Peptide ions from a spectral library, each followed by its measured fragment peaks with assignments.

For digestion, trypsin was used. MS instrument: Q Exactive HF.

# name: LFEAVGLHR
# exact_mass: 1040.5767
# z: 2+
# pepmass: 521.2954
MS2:
104.017; 13
104.053; 10
110.071; 4 <immonium H>
116.070; 7
119.049; 5
120.080; 24 <immonium F>
129.066; 6
129.102; 7
130.086; 4
136.075; 100
143.081; 4
147.112; 6
149.044; 4
158.092; 4 <y1-NH3+>
160.042; 7
161.092; 13
167.055; 4
171.076; 16
174.057; 4
175.118; 28 <y1+>
189.086; 14
193.097; 4
210.025; 5
211.090; 5
217.081; 14
221.091; 4
224.040; 16
233.164; 20 <a2+>
249.159; 35
260.197; 4
261.159; 7 <b2+>
265.066; 12
271.175; 4
287.139; 4
296.044; 3
297.039; 14
299.060; 10
301.059; 16
310.059; 4
350.134; 4
451.264; 8
476.245; 5
477.247; 6
482.282; 12 <y4+>
485.270; 24
503.276; 18
580.306; 17
581.350; 8 <y5+>
632.362; 4
646.349; 9
647.353; 18
648.354; 22
652.389; 12 <y6+>
695.335; 23
761.377; 7
762.380; 26
763.381; 44
781.428; 19 <y7+>
826.375; 24
851.446; 6
852.450; 6
876.464; 10
928.490; 4 <y8+>
941.403; 10
END
Conf.: near certain

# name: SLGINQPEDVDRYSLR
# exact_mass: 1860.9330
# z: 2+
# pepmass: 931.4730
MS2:
101.071; 18 <immonium Q>
110.071; 13
120.081; 9
129.102; 39
130.086; 15
136.075; 21 <immonium Y>
143.117; 13
147.112; 19
173.128; 13 <a2+>
175.118; 65 <y1+>
187.144; 20
192.068; 49
201.122; 17 <b2+>
204.134; 12
209.622; 51
210.024; 15
215.138; 12
224.040; 100
226.036; 16
243.108; 13 <internal NQ>
244.166; 9
249.159; 17
250.118; 10
258.144; 34 <b3+>
288.203; 12 <y2+>
300.820; 13
341.217; 25
343.196; 10
343.236; 14 <a4+>
371.229; 11 <b4+>
454.753; 21
485.271; 13 <b5+>
512.767; 9
538.297; 22 <y4+>
596.299; 15 <b6-NH3+>
613.328; 23 <b6+>
625.311; 15 <y10++>
694.398; 61 <y5+>
737.853; 10 <y12-NH3++>
792.401; 9 <y6-NH3+>
807.458; 14
809.108; 12
816.433; 27
831.407; 24 <y14++>
866.465; 15
867.473; 17
890.471; 12 <y7-H2O+>
908.494; 37 <y7+>
913.425; 18
914.438; 23
916.471; 12
922.466; 38 <precursor-H2O++>
922.958; 65 <precursor-NH3++>
954.439; 10 <b9+>
1006.520; 14
1023.508; 10 <y8+>
1056.535; 28
1168.548; 12 <b11+>
1169.588; 11
1189.581; 11
1232.585; 48 <y10-NH3+>
1407.692; 12
1474.696; 9 <y12-NH3+>
1688.830; 9
END
Conf.: near certain

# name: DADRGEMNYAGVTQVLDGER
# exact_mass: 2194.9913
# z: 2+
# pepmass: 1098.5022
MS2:
112.086; 3 <immonium R-NH3>
129.102; 4
136.076; 3 <immonium Y>
158.092; 4 <y1-NH3+>
175.118; 22 <y1+>
192.068; 21
199.031; 3
210.159; 3
210.956; 6
210.976; 9
210.997; 5
220.146; 3
224.040; 21
256.012; 13
291.080; 3
300.856; 3
309.090; 5
326.144; 5
344.155; 4 <y3-NH3+>
361.181; 100 <y3+>
458.194; 4 <b4+>
459.187; 4 <y4-NH3+>
476.209; 5 <y4+>
527.326; 6
644.266; 4 <b6+>
662.475; 3
743.755; 3
804.330; 3
864.902; 4
866.945; 4
895.081; 4
917.464; 5 <y8+>
947.951; 25 <y17++>
977.015; 4
1032.482; 4 <y19-NH3++>
1040.988; 39 <y19++>
1073.550; 8 <y10+>
1076.495; 4
1077.491; 6
1089.497; 9 <precursor-H2O++>
1089.989; 27 <precursor-NH3++>
1144.578; 5 <y11+>
1251.581; 4
1279.496; 5
1307.675; 4 <y12+>
1720.769; 4 <b16+>
1835.818; 20 <b17+>
2001.344; 4
END
Conf.: near certain